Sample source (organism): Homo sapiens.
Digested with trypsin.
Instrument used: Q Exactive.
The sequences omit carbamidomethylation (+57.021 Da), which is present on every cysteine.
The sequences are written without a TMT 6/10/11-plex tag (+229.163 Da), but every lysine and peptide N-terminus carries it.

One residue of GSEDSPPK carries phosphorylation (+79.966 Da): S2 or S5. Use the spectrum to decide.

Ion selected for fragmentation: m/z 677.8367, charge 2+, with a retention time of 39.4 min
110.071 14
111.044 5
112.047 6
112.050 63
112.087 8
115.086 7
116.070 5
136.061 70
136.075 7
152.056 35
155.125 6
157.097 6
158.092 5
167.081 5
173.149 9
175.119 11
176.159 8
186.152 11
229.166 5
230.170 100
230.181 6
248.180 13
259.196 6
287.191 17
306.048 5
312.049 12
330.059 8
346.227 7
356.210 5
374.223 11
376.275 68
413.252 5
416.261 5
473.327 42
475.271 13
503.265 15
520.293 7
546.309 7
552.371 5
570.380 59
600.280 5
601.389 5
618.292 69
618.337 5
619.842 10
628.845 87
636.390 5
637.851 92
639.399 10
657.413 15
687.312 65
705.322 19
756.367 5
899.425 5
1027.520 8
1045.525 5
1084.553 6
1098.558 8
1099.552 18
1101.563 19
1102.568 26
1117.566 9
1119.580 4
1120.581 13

It sits on S5: GSEDS(ph)PPK. Agreement with b2 at 374.223, b3 at 503.265 and b4 at 618.292 is found for S5 but not for S2.

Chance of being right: 99%
Explained peaks:
| m/z | ion |
|---|---|
| 230.17 | whole tag |
| 259.20 | a1 |
| 287.19 | b1 |
| 346.23 | a2 |
| 356.21 | b2-H2O |
| 374.22 | b2 |
| 376.28 | y1 |
| 473.33 | y2 |
| 475.27 | a3 |
| 503.27 | b3 |
| 552.37 | y3-H2O |
| 570.38 | y3 |
| 600.28 | b4-H2O |
| 618.29 | b4 |
| 628.85 | parent-H3PO4++ |
| 639.40 | y4-H3PO4 |
| 687.31 | b5-H3PO4 |